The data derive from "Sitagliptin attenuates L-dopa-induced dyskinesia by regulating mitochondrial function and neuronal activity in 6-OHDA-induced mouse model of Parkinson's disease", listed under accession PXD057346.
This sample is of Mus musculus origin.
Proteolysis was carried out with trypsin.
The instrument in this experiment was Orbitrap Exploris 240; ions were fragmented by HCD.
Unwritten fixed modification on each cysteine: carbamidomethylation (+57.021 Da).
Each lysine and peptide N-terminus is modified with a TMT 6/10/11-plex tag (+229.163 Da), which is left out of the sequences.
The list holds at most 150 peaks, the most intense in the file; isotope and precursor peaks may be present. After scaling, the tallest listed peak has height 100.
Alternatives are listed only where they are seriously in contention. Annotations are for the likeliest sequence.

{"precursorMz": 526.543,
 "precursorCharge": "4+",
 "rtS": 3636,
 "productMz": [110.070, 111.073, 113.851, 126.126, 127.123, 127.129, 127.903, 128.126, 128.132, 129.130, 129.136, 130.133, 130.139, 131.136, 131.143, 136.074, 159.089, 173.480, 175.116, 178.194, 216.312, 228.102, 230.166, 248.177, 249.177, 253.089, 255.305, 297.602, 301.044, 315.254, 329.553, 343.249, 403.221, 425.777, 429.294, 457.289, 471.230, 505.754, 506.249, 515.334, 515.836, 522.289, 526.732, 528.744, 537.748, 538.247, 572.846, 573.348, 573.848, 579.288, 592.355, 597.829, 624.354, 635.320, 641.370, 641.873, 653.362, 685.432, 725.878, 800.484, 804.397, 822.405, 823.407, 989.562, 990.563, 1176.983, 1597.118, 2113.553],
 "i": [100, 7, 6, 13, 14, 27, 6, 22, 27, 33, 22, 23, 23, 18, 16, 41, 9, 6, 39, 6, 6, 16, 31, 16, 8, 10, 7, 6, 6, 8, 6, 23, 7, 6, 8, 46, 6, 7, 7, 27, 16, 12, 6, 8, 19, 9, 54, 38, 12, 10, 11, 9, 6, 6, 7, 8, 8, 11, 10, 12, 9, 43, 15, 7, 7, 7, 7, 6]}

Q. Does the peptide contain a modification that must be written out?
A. Modifications to report: none.

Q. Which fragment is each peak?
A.
- immonium H, 110.070
- y7++, 572.846
- b2, 457.289
- b5, 822.405
- immonium Y, 136.074
- y1, 175.116
- y7++ M+1, 573.348
- reporter ion, 129.130
- tag ion, 230.166
- reporter ion, 127.129
- reporter ion, 128.132
- y6++, 515.334
- b1, 343.249
- reporter ion, 130.139
- reporter ion, 130.133
- reporter ion, 128.126
- reporter ion, 129.136
- b7++, 537.748
- reporter ion, 131.136
- y6++ M+1, 515.836
- reporter ion, 131.143
- b5 M+1, 823.407
- reporter ion, 127.123
- reporter ion, 126.126
- y7++ M+2, 573.848
- y4-NH3, 800.484
- parent-NH3++++, 522.289
- a3, 592.355
- DVIK internal, 685.432
- DH internal, 253.089
- b7++ M+1, 538.247
- b5-H2O, 804.397
- immonium W, 159.089
- a2, 429.294
- b7-H2O++, 528.744
- a1, 315.254
- y8++ M+1, 641.873
- y8++, 641.370
- immonium H M+1, 111.073
- b6-H2O++, 471.230

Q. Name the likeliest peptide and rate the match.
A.
1. LNYSDHDVIKWVR, high

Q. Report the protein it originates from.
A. AP-2 complex subunit mu (Ap2m1, P84091), residues 411 to 423.

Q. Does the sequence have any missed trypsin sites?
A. No cut occurred after K10, so the count is 1.